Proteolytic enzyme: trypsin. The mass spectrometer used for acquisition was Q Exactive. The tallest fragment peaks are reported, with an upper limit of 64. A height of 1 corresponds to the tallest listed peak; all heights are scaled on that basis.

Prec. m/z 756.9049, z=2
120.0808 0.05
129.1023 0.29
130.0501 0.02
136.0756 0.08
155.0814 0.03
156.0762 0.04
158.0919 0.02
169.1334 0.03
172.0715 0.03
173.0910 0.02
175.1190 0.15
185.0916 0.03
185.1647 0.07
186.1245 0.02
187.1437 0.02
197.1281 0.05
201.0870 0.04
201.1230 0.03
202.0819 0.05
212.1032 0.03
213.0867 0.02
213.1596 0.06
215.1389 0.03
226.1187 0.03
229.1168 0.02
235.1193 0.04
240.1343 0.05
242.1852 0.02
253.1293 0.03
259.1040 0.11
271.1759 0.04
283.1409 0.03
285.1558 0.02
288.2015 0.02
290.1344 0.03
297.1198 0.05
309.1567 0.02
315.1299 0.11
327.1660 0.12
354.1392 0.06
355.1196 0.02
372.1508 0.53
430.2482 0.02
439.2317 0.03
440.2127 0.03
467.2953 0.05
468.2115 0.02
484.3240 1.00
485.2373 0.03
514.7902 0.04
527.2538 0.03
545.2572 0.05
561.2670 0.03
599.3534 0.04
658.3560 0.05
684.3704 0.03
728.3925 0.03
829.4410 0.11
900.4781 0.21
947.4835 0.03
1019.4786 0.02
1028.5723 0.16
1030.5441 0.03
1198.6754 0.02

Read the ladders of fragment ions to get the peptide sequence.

Taking the precursor at m/z 756.9049 with its charge of 2+, we get a neutral mass of 1511.795 Da.

For the y series, read from the C-terminus and start from water plus a proton (19.018):
y1 175.1190: +156.1012 = R
y2 288.2015: +113.0825 = L/I
y4 484.3240: +196.1225 = a gap that fits P + V (order open)
y5 599.3534: +115.0294 = D
y6 728.3925: +129.0391 = E
y7 829.4410: +101.0485 = T
y8 900.4781: +71.0371 = A
y9 1028.5723: +128.0942 = K
y11 1198.6754: +170.1031 = a gap that fits A + V, or G + L/I (order open)
Beyond the last y ion, up to the whole peptide (MH+): 314.13 = a gap that fits Q + W (order open)

The b series goes from the N-terminus, and its starting value is a proton (1.007):
b2 201.0870: +200.0797 = a gap that fits A + E, or C + P (order open)
b3 315.1299: +114.0429 = N
b4 372.1508: +57.0209 = G
b5 485.2373: +113.0865 = L/I
b7 684.3704: +199.1331 = a gap that fits A + K (order open)

The steps fix <200.0797>NGLKATED<196.1225>LR, where a mass stands for residues that they leave open. L = Leu or Ile.

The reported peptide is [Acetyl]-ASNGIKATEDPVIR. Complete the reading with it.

- [Acetyl]-AS: calculated 200.080, observed 200.0797
- PV: calculated 196.121, observed 196.1225
Peptide mass: 1511.794 Da (calculated).

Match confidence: almost certain
Peak assignments: 158.0919 -> y1-NH3 | 169.1334 -> int PV-CO | 172.0715 -> int NG | 173.0910 -> a2 | 175.1190 -> y1 | 185.0916 -> int DP-CO | 185.1647 -> int VI-CO | 197.1281 -> int PV | 201.0870 -> b2 | 202.0819 -> int SN | 213.0867 -> int DP | 213.1596 -> int VI | 242.1852 -> int IK | 259.1040 -> int SNG | 271.1759 -> y2-NH3 | 285.1558 -> int NGI | 288.2015 -> y2 | 297.1198 -> b3-H2O | 315.1299 -> b3 | 354.1392 -> b4-H2O | 372.1508 -> b4 | 467.2953 -> y4-NH3 | 468.2115 -> b5-NH3 | 484.3240 -> y4 | 485.2373 -> b5 | 514.7902 -> y9²⁺ | 599.3534 -> y5 | 684.3704 -> b7 | 728.3925 -> y6 | 829.4410 -> y7 | 900.4781 -> y8 | 1028.5723 -> y9 | 1198.6754 -> y11